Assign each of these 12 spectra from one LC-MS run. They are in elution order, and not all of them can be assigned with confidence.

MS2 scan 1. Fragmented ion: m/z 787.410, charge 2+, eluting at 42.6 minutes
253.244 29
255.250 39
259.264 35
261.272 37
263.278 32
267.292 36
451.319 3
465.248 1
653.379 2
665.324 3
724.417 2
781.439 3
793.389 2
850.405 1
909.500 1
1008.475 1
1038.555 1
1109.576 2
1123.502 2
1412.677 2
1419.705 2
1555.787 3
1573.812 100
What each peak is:
  451.319 y(1)
  653.379 y(3)
  724.417 y(4)
  781.439 y(5)
  909.500 y(6)
  1109.576 y(8)
  465.248 b(1)
  665.324 b(3)
  793.389 b(4)
  850.405 b(5)
  1008.475 b(7)
  1123.502 b(8)
  1573.812 p
Top candidate: [TMTpro]-C[Carbamidomethyl]AEQGASDK[TMTpro]
Assignment confidence: 90%
Molecular formula: C52[13C]14H110N14[15N]4O23S
Residues the ladder does not order: A2-E3

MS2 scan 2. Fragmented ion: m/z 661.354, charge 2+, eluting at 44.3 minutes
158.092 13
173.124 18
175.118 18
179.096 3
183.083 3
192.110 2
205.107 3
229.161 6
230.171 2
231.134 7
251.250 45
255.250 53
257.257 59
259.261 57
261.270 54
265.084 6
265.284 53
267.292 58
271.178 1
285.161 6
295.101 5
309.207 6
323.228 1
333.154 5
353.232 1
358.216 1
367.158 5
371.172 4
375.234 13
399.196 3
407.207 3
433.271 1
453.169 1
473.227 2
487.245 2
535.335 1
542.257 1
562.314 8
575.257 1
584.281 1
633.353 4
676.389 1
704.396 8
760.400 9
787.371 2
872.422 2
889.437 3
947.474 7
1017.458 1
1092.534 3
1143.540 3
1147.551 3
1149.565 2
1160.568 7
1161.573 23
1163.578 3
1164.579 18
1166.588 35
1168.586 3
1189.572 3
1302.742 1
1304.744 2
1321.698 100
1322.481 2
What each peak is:
  175.118 y(1)
  375.234 y(3)
  760.400 y(7)
  889.437 y(8)
  433.271 b(1)
  562.314 b(2)
  633.353 b(3)
  704.396 b(4)
  947.474 b(6)
  158.092 y(1)-NH3
  271.178 y(2)-NH3
  676.389 a(4)
  1321.698 p
Top candidate: [TMTpro]-QEAAQDSLR
Assignment confidence: 90%
Molecular formula: C48[13C]7H93N15[15N]2O20
Residues the ladder does not order: Q5-D6, S7-L8

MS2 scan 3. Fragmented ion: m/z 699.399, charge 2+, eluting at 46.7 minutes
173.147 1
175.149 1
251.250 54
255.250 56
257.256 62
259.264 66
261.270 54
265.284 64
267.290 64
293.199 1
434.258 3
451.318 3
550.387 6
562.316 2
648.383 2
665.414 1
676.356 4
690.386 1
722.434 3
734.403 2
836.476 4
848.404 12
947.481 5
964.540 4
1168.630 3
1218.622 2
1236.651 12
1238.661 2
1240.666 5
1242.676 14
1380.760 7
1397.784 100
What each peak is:
  451.318 y(1)
  550.387 y(2)
  665.414 y(3)
  722.434 y(4)
  836.476 y(5)
  964.540 y(6)
  434.258 b(1)
  562.316 b(2)
  676.356 b(3)
  848.404 b(5)
  947.481 b(6)
  648.383 y(3)-NH3
  690.386 p-H2O²⁺
  1397.784 p
Top candidate: [TMTpro]-EQNGDVK[TMTpro]
Assignment confidence: 90%
Molecular formula: C47[13C]14H102N12[15N]4O20
Residues the ladder does not order: none

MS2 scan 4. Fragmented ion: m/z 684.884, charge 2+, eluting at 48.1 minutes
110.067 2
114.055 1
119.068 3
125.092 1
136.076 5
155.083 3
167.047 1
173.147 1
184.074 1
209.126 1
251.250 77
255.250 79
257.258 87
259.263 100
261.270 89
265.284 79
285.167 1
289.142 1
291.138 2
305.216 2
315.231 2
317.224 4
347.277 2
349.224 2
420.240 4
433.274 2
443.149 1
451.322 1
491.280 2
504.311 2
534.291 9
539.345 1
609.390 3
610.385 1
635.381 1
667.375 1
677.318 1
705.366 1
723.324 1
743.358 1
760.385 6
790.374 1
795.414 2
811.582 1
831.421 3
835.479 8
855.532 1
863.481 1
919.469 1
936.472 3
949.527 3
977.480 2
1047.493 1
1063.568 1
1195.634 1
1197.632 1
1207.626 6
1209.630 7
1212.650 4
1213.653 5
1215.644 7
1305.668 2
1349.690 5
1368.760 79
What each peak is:
  451.322 y(1)
  609.390 y(3)
  835.479 y(5)
  949.527 y(6)
  420.240 b(1)
  534.291 b(2)
  760.385 b(4)
  831.421 b(5)
  743.358 b(4)-NH3
  1368.760 p
  305.216 cleaved tag
Top candidate: [TMTpro]-DNPEASK[TMTpro]
Assignment confidence: 90%
Molecular formula: C46[13C]14H99N11[15N]4O20
Residues the ladder does not order: P3-E4

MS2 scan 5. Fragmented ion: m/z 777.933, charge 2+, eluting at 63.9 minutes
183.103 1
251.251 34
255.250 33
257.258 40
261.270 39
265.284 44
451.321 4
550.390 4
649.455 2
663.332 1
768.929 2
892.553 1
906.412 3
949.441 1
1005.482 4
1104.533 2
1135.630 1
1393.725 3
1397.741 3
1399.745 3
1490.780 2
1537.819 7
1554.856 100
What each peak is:
  451.321 y(1)
  550.390 y(2)
  649.455 y(3)
  892.553 y(5)
  1135.630 y(7)
  663.332 b(3)
  906.412 b(5)
  1005.482 b(6)
  768.929 p-H2O²⁺
  1554.856 p
Top candidate: [TMTpro]-DNEDQVVK[TMTpro]
Assignment confidence: 90%
Molecular formula: C54[13C]14H113N13[15N]4O23
Residues the ladder does not order: N2-E3, D4-Q5

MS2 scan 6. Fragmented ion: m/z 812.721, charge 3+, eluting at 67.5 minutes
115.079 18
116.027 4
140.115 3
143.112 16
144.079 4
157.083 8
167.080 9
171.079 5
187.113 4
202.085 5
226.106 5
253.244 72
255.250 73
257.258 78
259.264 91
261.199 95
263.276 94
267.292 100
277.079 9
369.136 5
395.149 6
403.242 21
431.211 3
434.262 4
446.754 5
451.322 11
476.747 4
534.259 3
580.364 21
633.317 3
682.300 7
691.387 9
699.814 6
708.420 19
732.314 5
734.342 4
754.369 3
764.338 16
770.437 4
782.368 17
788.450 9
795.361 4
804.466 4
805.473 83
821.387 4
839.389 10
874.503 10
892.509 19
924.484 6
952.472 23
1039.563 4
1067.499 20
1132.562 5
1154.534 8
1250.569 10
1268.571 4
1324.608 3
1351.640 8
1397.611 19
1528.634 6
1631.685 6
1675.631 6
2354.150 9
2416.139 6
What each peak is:
  451.322 y(1)
  580.364 y(2)
  708.420 y(3)
  805.473 y(4)
  403.242 y(4)²⁺
  892.509 y(5)
  446.754 y(5)²⁺
  434.262 b(1)
  782.368 b(4)
  839.389 b(5)
  952.472 b(6)
  1067.499 b(7)
  1154.534 b(8)
  1268.571 b(9)
  1397.611 b(10)
  1631.685 b(12)
  691.387 y(3)-NH3
  788.450 y(4)-NH3
  874.503 y(5)-H2O
  1351.640 y(9)-H2O
  734.342 y(10)-NH3²⁺
  821.387 b(5)-H2O
  1250.569 b(9)-H2O
  754.369 a(4)
  924.484 a(6)
Top candidate: [TMTpro]-EC[Carbamidomethyl]STGLDSNEM[Oxidation]SPQEK[TMTpro]
Assignment confidence: 99%
Molecular formula: C86[13C]14H164N22[15N]4O39S2
Residues the ladder does not order: C2-T4

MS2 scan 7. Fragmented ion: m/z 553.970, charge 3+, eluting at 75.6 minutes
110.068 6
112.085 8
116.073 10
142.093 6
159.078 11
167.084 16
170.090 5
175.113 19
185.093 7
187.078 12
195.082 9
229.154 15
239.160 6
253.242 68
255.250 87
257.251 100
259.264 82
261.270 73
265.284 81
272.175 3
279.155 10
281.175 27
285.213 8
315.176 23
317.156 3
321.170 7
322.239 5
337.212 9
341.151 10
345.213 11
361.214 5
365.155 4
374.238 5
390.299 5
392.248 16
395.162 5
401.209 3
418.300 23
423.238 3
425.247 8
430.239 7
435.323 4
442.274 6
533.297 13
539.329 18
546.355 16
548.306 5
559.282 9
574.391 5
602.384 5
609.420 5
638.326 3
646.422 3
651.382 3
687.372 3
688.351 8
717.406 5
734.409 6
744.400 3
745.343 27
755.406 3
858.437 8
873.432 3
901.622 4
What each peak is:
  272.175 y(2)
  430.239 y(4)
  559.282 y(5)
  745.343 y(7)
  858.437 y(8)
  418.300 b(1)
  546.355 b(2)
  390.299 a(1)
  646.422 a(3)
  548.306 p-NH3³⁺
  112.085 imm. R-NH3
Top candidate: [TMTpro]-IQQQLGEEASPR
Assignment confidence: 90%
Molecular formula: C64[13C]7H119N19[15N]2O24
Residues the ladder does not order: G6-E7, A9-S10, P11-R12
Likely also present: [TMTpro]-SPIDSTSEPPAVR (3+, m/z 553.97): y(4) 442.274, y(5) 539.329, b(3) 602.384, b(4) 717.406, y(7) 755.406

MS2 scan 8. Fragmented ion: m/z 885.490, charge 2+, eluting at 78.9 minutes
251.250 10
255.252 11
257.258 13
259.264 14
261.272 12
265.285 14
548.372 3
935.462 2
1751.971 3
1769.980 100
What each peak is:
  548.372 y(2)
  935.462 b(6)
  1769.980 p
Top candidate: [TMTpro]-SEDGEIVSTPK[TMTpro]
Assignment confidence: 60%

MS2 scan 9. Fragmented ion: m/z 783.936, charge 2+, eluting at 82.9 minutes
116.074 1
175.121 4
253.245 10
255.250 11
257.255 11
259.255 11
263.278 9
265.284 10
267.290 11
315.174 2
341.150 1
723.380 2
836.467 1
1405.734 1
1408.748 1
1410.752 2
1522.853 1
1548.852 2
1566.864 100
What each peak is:
  175.121 y(1)
  723.380 b(4)
  836.467 b(5)
  1566.864 p
Top candidate: [TMTpro]-TTSELQSEVIR
Assignment confidence: 90%
Molecular formula: C60[13C]7H116N16[15N]2O24
Residues the ladder does not order: T1-E4, Q6-I10

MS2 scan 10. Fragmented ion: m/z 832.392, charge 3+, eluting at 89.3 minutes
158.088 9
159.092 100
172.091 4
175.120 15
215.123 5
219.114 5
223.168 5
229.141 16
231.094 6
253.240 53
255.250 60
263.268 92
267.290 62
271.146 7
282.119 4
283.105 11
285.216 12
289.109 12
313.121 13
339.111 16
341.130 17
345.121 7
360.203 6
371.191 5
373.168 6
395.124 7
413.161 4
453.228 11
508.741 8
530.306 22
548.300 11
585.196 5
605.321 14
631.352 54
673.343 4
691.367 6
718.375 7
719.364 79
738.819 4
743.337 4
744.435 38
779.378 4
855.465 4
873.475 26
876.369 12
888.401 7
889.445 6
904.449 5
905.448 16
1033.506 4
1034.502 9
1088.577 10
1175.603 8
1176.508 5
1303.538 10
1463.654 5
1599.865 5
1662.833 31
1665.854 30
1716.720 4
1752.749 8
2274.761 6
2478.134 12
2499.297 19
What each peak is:
  175.120 y(1)
  360.203 y(3)
  530.306 y(5)
  631.352 y(6)
  744.435 y(7)
  873.475 y(8)
  1088.577 y(10)
  1175.603 y(11)
  548.300 b(2)
  605.321 b(3)
  719.364 b(4)
  905.448 b(5)
  1033.506 b(6)
  172.091 y(3)-NH3²⁺
  855.465 y(8)-H2O
  1303.538 b(9)-NH3
  691.367 a(4)
  371.191 int(QEI)
  159.092 imm. W
Top candidate: [TMTpro]-DQGNWQDGDSSQEITGLQGR
Assignment confidence: 99%
Molecular formula: C96[13C]7H160N30[15N]2O40
Residues the ladder does not order: D1-Q2, D7-D9, S11-Q12, G16-L17, Q18-G19

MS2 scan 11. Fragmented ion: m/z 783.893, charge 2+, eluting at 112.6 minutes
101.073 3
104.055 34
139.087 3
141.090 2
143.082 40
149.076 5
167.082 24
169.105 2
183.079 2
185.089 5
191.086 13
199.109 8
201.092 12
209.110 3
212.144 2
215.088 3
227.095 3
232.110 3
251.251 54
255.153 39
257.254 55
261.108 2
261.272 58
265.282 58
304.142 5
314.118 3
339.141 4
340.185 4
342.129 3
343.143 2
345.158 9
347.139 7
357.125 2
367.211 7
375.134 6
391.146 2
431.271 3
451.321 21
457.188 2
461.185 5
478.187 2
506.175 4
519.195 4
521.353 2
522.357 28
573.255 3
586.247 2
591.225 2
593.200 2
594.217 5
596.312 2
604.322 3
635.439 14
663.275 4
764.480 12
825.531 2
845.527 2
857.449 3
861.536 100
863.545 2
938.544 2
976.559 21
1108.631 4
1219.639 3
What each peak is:
  451.321 y(1)
  522.357 y(2)
  635.439 y(3)
  764.480 y(4)
  861.536 y(5)
  431.271 y(5)²⁺
  976.559 y(6)
  591.225 b(5)
  183.079 b(2)-H2O
  314.118 b(3)-H2O
  340.185 int(PEL)
  342.129 int(DPE)
  347.139 int(SMQ)
  375.134 int(QMD)
  391.146 int(MQM)
  506.175 int(MQMD)
  104.055 imm. M
Top candidate: [Acetyl]-ASMQMDPELAK[TMTpro]
Assignment confidence: 99%
Molecular formula: C60[13C]7H112N14[15N]2O22S2
Residues the ladder does not order: A1-M5

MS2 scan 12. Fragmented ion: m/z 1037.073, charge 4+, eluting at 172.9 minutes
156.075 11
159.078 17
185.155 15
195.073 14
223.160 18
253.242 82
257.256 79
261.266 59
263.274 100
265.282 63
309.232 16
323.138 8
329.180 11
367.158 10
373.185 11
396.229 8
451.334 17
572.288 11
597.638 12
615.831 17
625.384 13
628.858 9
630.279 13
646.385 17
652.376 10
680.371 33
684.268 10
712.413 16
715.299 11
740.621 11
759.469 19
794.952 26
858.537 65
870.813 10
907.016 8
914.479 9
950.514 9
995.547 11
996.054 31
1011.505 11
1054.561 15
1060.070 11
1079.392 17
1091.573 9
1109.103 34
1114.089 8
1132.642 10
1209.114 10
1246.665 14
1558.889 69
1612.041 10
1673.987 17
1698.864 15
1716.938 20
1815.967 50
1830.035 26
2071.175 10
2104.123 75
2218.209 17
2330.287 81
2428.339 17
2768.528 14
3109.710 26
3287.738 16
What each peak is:
  625.384 y(3)
  712.413 y(4)
  1558.889 y(11)
  1830.035 y(14)
  995.547 y(15)²⁺
  2104.123 y(16)
  1109.103 y(17)²⁺
  2330.287 y(18)
  3287.738 y(27)
  646.385 b(4)
  759.469 b(5)
  858.537 b(6)
  1246.665 b(10)
  1716.938 b(14)
  1815.967 b(15)
  907.016 y(14)-NH3²⁺
  2768.528 y(22)-H2O
  329.180 int(TQV)
Top candidate: [TMTpro]-AVGNIVTGDDIQTQVILNC[Carbamidomethyl]SALPC[Carbamidomethyl]LLHLLSSSK[TMTpro]
Assignment confidence: 90%
Molecular formula: C168[13C]14H308N44[15N]4O56S2
Residues the ladder does not order: A1-N4, T7-D10, I11-Q14, S20-L22, P23-L29, S31-K33

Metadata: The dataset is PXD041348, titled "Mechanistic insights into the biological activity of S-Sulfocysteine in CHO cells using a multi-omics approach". The sample originates from Cricetulus griseus. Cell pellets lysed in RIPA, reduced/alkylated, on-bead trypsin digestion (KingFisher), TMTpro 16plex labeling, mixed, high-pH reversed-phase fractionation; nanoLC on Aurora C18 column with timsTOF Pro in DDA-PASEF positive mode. Recorded for this sample: run type: fraction series; strain: CHO-K1 GS; material: cells; extract: tryptic peptides, high pH reversed-phase fraction; fraction: fraction 1. Enzyme: trypsin. The instrument used was timsTOF Pro.